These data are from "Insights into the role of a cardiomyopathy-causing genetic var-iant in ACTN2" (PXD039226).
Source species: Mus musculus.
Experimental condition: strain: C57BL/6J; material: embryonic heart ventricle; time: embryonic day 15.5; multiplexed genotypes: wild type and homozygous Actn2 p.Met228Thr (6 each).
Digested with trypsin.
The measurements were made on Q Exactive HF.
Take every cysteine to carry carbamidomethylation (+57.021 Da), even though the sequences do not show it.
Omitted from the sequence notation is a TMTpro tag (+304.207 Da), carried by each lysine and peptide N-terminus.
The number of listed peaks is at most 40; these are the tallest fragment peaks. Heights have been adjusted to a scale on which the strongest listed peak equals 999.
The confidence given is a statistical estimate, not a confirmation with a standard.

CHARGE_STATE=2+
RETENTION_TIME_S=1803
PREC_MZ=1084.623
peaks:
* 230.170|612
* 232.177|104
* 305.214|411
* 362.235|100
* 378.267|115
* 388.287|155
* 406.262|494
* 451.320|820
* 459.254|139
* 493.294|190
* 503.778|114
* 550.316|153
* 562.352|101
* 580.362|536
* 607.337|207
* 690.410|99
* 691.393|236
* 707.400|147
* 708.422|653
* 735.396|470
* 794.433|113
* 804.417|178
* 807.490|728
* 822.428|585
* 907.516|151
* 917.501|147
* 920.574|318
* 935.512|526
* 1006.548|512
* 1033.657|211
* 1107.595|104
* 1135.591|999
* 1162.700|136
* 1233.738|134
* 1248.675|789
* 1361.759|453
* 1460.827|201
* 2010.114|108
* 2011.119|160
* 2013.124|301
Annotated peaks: 305.214 cleaved tag, 378.267 a1, 406.262 b1, 451.320 y1, 493.294 b2, 550.316 b3, 562.352 y2-18, 580.362 y2, 607.337 b4, 690.410 y3-18, 691.393 y3-17, 707.400 a5, 708.422 y3, 735.396 b5, 794.433 a6, 804.417 b6-18, 807.490 y4, 822.428 b6, 907.516 a7, 917.501 b7-18, 920.574 y5, 935.512 b7, 1006.548 b8, 1033.657 y6, 1107.595 a9, 1135.591 b9, 1162.700 y7, 1233.738 y8, 1248.675 b10, 1361.759 b11, 1460.827 b12
Proposed sequence: TSGGQSLAELIVQEK
Chance of being right: 99%
Modifications: only the fixed ones
Chemical formula: C82[13C]14H164N20[15N]4O31
Share of listed intensity explained: 86%
Bond coverage: 14 of 14
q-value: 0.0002
Protein: Myosin-binding protein C, cardiac-type (Mybpc3, O70468)
Protein positions: 525-539
Organism: Mus musculus
Precursor neutral mass: 2167.231 Da
Residues whose order the peaks leave open: none